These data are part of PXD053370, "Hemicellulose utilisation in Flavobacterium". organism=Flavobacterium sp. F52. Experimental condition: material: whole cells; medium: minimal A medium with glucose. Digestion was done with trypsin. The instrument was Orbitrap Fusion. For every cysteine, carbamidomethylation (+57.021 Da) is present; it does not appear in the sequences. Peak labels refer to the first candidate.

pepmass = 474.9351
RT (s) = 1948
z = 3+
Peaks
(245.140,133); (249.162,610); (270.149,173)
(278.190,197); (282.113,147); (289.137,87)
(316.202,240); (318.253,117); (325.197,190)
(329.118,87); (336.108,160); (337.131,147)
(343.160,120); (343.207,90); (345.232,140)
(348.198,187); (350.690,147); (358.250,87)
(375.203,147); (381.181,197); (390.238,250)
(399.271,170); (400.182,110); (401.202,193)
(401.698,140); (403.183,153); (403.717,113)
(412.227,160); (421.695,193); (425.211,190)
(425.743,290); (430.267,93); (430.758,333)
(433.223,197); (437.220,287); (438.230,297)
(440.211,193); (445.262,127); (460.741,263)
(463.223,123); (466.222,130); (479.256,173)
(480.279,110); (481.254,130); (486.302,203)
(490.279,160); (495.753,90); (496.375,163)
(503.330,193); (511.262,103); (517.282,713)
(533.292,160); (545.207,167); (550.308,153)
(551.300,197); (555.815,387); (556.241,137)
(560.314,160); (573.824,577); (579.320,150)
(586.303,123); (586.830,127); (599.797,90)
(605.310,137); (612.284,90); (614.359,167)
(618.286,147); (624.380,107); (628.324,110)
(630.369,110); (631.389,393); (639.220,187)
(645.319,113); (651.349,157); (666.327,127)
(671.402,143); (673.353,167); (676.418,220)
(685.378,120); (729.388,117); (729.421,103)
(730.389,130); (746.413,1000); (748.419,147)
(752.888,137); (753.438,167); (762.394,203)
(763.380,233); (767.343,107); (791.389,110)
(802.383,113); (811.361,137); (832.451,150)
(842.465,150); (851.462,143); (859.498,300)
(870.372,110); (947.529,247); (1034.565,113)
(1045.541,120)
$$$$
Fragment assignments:
- y4, 503.330
- y5 +Q, 631.389
- y6 +D, 746.413
- y7 +L, 859.498
- y9++ +SS, 517.282
- y10++ +L, 573.824
- y11++ +L, 630.369
- b3 +YLL, 390.238
- y3-NH3, 399.271
- y4-NH3, 486.302
- y5-NH3, 614.359
- y6-NH3, 729.388
- y7-NH3, 842.465
- a2, 249.162
- SSLD internal, 403.183
Assignment: YLLSSLDQSLKR
How sure: high
Monoisotopic mass: 1421.7878 Da; Precursor error: -3.1 ppm; Share of listed intensity explained: 28%; Backbone bonds with an ion: 7 of 11; Observed mass: 1421.783 Da